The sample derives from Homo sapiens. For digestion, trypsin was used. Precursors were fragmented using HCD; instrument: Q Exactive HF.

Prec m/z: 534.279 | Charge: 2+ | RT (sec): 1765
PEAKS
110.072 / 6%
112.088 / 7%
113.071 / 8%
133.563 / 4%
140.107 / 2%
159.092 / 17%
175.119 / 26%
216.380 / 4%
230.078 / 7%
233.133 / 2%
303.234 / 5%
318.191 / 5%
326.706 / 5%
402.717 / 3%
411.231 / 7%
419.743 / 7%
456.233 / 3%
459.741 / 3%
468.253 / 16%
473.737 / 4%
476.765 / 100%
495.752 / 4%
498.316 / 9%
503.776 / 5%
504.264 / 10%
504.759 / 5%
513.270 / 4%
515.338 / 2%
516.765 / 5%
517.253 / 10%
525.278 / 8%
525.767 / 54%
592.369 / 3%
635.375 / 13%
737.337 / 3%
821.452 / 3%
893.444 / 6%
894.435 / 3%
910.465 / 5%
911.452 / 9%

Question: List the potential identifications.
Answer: DNWHK(prop)RR
P(correct): 90%

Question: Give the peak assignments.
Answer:
immonium H 110.072
immonium R-NH3 112.088
immonium W 159.092
y1 175.119
b2 230.078
y4-NH3 2+ 318.191
y4 2+ 326.706
y5-NH3 2+ 411.231
y5 2+ 419.743
y6-NH3 2+ 468.253
y6 2+ 476.765
y3-NH3 498.316
y3 515.338
precursor-H2O 2+ 525.278
precursor-NH3 2+ 525.767
y4-NH3 635.375
b5 737.337
y5-NH3 821.452
b6 893.444

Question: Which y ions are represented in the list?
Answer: y1, y3, y4, y5 and y6.

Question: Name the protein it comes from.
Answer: Small ribosomal subunit protein eS8 (RPS8, P62241), residues 6 to 12.